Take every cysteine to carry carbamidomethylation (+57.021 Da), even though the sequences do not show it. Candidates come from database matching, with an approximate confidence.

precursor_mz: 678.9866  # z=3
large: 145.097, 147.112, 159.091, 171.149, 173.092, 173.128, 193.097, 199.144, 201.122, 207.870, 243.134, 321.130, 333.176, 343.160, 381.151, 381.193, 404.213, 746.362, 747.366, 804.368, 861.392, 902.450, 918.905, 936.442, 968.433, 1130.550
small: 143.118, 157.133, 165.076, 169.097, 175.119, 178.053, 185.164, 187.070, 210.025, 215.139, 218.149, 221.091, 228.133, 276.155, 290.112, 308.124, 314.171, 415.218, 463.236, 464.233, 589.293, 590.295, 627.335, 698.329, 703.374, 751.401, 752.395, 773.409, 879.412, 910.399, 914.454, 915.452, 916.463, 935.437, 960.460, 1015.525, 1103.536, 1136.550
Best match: VVDNPDEDRYELWAGEK
Confidence in the match: 99%
PTMs: none; Chemical formula: C89H131N23O32; Share of listed intensity explained: 39%; Backbone bonds with an ion: 11 of 16; Taxon: Amycolatopsis mediterranei; Measured neutral mass: 2033.938 Da
What each peak is: 147.11 = y1 | 159.09 = imm W | 171.15 = a2 | 199.14 = b2 | 276.16 = y2 | 314.17 = b3 | 333.18 = y3 | 404.21 = y4 | 590.30 = y5 | 698.33 = y11++ | 703.37 = y6 | 804.37 = y13++ | 861.39 = y14++ | 918.91 = y15++ | 968.43 = y16++

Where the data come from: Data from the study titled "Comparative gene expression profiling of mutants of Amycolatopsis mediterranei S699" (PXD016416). Origin (species): Amycolatopsis mediterranei S699. Experimental condition: material: cells. Digestion of the proteins employed trypsin. Instrument for these spectra: Q Exactive.